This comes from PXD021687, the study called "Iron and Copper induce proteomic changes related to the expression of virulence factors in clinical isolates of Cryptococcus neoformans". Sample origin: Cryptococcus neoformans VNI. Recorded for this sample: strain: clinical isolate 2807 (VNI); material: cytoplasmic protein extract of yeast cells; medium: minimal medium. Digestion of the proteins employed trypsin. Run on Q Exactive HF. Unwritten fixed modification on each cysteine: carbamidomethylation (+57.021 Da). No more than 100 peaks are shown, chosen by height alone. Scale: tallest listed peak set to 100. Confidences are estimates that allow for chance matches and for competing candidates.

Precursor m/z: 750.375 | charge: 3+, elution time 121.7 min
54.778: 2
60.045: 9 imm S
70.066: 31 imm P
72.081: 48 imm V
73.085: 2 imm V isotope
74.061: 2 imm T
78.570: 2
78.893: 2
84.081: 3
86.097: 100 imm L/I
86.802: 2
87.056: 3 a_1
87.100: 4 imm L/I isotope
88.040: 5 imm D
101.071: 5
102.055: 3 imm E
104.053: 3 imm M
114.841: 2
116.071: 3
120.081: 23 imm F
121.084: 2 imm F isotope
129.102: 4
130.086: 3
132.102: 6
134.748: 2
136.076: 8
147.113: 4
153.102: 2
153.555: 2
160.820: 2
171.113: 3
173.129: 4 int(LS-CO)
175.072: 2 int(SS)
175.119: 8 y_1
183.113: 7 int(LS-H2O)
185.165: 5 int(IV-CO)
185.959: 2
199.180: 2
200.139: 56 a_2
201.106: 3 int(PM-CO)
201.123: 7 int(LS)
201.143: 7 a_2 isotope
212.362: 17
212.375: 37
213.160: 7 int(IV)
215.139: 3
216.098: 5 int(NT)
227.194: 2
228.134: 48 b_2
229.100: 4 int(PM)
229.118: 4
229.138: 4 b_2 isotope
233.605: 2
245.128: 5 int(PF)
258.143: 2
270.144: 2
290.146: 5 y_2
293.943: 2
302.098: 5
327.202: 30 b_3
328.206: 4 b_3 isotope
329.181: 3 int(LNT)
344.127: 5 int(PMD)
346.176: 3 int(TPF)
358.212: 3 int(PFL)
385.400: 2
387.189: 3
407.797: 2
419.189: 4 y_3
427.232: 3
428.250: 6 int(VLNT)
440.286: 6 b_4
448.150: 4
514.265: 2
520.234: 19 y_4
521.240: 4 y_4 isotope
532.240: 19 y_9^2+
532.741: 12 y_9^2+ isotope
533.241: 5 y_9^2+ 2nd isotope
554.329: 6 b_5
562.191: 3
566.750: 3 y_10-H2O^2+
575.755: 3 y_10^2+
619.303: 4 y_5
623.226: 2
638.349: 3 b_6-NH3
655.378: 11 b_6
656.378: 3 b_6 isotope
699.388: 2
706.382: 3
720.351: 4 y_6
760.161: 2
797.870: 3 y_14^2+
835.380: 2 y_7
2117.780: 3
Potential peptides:
#1 NIVLNTPFLSSPMDTVTEDR (prob. 99%)
Modifications: none | Theoretical neutral mass: 2248.1045 Da | Bonds covered: 14 of 19 | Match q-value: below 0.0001 | Protein: Inosine-5'-monophosphate dehydrogenase (CNAG_00441, J9VET5) | Species: Cryptococcus neoformans | Precursor neutral mass: 2248.103 Da | Residues whose order the peaks leave open: N1-I2, P7-S10, P12-M13